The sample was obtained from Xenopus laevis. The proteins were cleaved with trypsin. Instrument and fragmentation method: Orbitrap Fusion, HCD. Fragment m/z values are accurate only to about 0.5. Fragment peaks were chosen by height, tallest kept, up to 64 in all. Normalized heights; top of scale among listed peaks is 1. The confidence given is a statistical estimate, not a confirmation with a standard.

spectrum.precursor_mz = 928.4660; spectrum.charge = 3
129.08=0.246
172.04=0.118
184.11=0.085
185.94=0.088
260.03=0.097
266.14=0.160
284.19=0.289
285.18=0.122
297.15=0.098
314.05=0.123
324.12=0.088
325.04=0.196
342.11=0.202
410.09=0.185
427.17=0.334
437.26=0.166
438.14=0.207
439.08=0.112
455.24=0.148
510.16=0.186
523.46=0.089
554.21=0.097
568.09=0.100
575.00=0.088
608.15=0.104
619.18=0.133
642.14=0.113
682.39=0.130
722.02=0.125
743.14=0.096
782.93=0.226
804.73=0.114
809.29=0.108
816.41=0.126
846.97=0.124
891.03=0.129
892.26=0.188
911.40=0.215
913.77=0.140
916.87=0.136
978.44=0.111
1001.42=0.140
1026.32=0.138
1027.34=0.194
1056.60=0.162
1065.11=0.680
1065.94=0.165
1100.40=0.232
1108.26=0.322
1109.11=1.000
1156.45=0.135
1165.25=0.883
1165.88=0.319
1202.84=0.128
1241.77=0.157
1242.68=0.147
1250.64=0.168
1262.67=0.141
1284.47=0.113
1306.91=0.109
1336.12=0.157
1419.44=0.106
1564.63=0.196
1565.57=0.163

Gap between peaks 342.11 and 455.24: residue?
The peaks are 113.13 apart, matching leucine or isoleucine (L/I) with residue mass 113.08.

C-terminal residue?
Lysine, written K.

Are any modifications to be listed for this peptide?
No, nothing to report.

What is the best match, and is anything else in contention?
LGNGLLSGEYSKPALEKDNDTAPEHK 0.99

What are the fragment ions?
284.19,y2
510.16,y4
682.39,y6
911.40,y8
1026.32,y9
1564.63,y14
782.93,y14^2
846.97,y15^2
1065.11,y19^2
1108.26,y20^2
1165.25,y21^2
1336.12,y25^2
342.11,b4
455.24,b5
129.08,y1-H2O
266.14,y2-H2O
324.12,b4-H2O
325.04,b4-NH3
437.26,b5-H2O
438.14,b5-NH3
427.17,a5
1241.77,b24-H2O^2 or y23-NH3^2
1565.57,y14 isotope

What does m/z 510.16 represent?
For m/z 510.16, the assignment is y4: the last 4 residues (PEHK), charge 1+.

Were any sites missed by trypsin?
1 altogether: after K17.

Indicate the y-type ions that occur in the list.
y2, y4, y6, y8, y9, y14, y15, y19, y20, y21 and y25.